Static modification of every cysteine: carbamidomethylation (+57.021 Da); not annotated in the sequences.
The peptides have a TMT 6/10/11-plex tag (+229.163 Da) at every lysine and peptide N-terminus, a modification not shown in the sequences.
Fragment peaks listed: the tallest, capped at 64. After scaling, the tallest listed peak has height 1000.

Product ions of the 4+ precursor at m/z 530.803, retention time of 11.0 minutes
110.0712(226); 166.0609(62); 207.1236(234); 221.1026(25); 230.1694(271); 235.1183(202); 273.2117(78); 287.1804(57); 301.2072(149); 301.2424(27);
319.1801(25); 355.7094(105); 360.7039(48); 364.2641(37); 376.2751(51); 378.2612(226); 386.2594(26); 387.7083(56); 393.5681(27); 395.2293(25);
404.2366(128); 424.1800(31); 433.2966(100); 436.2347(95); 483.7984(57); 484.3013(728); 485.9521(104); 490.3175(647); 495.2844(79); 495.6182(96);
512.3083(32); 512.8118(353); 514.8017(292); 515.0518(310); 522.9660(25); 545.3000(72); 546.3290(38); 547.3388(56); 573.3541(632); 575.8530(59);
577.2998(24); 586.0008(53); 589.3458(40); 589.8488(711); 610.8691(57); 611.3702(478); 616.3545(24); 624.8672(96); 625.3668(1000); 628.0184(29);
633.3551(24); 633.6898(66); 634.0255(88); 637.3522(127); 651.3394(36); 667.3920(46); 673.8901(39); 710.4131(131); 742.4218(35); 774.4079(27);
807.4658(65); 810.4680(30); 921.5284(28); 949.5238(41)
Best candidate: APKPDGPGAPHM(+15.99)GGK (confidence 0.99)
PTMs: oxidation on M12; Elemental formula: C85[13C]12H157N22[15N]3O25S; Calculated mass: 2119.1817 Da; Backbone bonds with an ion: 11 of 14; From protein: RNA-binding protein FUS (Q6J4Y8); Precursor neutral mass: 2119.183 Da
Peak identities: 110.0712 -> imm(H); 207.1236 -> internal PH-CO; 230.1694 -> tag ion; 235.1183 -> internal PH; 273.2117 -> a1; 287.1804 -> y4-CH4SO++; 301.2072 -> b1; 319.1801 -> y4++; 355.7094 -> y5-CH4SO++; 376.2751 -> y1; 378.2612 -> b3++; 387.7083 -> y5++; 404.2366 -> y6-CH4SO++; 424.1800 -> internal PDGPG; 433.2966 -> y2; 436.2347 -> y6++; 484.3013 -> b5++; 490.3175 -> y3; 495.2844 -> b11+++; 495.6182 -> b11+++ 13C; 512.8118 -> b6++; 514.8017 -> parent-CH4SO++++; 515.0518 -> parent-CH4SO++++ 13C; 545.3000 -> y10-CH4SO++; 573.3541 -> y4-CH4SO; 577.2998 -> y10++; 589.8488 -> b8++; 625.3668 -> b9++; 637.3522 -> y4; 667.3920 -> internal PKPD; 673.8901 -> b10++; 710.4131 -> y5-CH4SO; 742.4218 -> b11++; 774.4079 -> y5; 807.4658 -> y6-CH4SO

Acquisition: The biological source of the sample is Gallus gallus. Proteins were digested with trypsin. Fragmentation by HCD; spectra measured on Q Exactive Plus.